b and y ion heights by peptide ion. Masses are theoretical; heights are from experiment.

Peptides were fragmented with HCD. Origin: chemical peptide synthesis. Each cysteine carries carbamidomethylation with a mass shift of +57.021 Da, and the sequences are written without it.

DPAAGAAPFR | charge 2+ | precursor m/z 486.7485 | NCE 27
175.119 3 y1
213.087 34 b2
284.124 79 b3
355.161 33 b4
412.183 9 b5
419.240 16 y3
429.235 19 y9^2
483.220 7 b6
490.277 19 y4
554.257 4 b7
561.314 15 y5
618.336 100 y6
689.373 55 y7
760.410 23 y8

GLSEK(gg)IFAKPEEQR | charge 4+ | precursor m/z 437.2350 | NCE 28
171.113 19 b2
175.119 3 y1
258.145 4 b3
303.178 12 y2
315.166 3 b5^2
329.661 27 y5^2
335.510 8 y8^3
373.205 1 y9^3
387.187 2 b4
393.709 24 y6^2
429.227 23 y7^2
432.220 5 y3
453.917 9 y10^3
496.932 2 y11^3
502.762 100 y8^2
525.942 35 y12^3
559.304 37 y9^2
561.263 5 y4
629.325 14 b5
658.315 84 y5
680.373 19 y10^2
742.409 4 b6
744.894 1 y11^2
786.410 5 y6
857.448 5 y7
1004.516 2 y8

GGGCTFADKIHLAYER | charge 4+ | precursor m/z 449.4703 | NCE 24
115.050 34 b2
172.072 5 b3
175.119 5 y1
304.162 2 y2
326.177 4 y5^2
332.102 2 b4
343.866 2 y8^3
382.208 1 y9^3
394.706 7 y6^2
405.888 4 y10^3
433.150 3 b5
451.248 3 y7^2
454.910 10 y11^3
467.225 17 y3
488.593 48 y12^3
515.296 8 y8^2
538.262 27 y4
541.936 66 y13^3
560.944 100 y14^3
572.809 16 y9^2
579.951 21 y15^3
608.328 43 y10^2
651.346 12 y5
681.862 30 y11^2
732.386 30 y12^2
788.405 6 y6
901.489 2 y7